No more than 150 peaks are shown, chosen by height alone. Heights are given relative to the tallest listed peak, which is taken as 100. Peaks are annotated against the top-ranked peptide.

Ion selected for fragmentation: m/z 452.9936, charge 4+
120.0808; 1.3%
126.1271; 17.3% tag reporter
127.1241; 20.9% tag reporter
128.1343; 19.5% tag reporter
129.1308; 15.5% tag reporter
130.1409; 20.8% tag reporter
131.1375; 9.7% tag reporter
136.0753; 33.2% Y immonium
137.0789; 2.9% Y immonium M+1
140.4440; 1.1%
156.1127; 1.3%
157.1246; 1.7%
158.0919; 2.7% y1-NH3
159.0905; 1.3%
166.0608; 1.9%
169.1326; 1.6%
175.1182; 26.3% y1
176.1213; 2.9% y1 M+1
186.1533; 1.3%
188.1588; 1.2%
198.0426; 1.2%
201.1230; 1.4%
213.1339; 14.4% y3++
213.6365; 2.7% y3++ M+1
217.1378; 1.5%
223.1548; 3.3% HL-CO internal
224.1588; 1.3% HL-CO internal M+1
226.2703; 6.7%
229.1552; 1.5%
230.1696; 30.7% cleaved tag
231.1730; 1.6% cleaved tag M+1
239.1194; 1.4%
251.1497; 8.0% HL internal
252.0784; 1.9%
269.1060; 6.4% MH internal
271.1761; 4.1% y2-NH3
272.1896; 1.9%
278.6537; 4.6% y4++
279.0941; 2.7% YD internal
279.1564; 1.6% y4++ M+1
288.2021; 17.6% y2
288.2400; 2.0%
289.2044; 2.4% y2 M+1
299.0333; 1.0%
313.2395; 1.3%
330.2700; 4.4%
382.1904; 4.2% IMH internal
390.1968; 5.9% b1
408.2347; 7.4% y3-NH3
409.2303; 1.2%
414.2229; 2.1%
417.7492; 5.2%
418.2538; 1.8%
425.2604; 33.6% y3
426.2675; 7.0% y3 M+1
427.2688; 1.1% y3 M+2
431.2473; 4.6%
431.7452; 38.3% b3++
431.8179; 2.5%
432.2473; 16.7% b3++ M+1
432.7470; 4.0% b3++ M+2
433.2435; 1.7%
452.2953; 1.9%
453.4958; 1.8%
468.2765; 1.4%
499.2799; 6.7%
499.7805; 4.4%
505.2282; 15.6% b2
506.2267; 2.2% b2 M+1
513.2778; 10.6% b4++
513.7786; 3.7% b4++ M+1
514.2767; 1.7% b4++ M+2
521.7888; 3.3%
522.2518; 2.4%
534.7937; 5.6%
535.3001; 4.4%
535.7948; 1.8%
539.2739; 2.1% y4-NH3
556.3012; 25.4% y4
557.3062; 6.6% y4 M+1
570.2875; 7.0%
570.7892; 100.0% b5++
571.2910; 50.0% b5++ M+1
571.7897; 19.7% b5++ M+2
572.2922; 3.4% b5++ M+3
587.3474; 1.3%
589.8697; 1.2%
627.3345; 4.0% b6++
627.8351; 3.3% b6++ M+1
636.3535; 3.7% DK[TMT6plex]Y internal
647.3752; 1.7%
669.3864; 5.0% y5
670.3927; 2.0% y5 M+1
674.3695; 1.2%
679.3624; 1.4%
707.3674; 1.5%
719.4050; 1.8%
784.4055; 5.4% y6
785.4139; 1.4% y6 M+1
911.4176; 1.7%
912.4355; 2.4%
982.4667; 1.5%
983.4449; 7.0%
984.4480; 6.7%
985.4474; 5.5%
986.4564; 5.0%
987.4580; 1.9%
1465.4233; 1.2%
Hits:
- [TMT6plex]-C[Carbamidomethyl]DK[TMT6plex]YDIMHLR	99%
Calculated mass: 1807.9479 Da
Error: -1.4 ppm
Explained intensity: 82%
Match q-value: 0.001
Protein's organism: Homo sapiens
Measured neutral mass: 1807.945 Da
Order not shown by the fragments: none

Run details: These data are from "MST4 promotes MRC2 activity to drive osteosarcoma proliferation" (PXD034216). Derived from Homo sapiens. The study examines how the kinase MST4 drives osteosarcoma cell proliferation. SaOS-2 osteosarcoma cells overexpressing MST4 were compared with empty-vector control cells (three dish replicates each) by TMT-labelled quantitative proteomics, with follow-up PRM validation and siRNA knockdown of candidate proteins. Experimental condition: strain: SaOS-2; material: osteosarcoma cells; tmt mix: MST4 overexpression and empty vector control, three replicates each. Cleaved with trypsin. The spectra come from Orbitrap Fusion, and fragmentation was by HCD.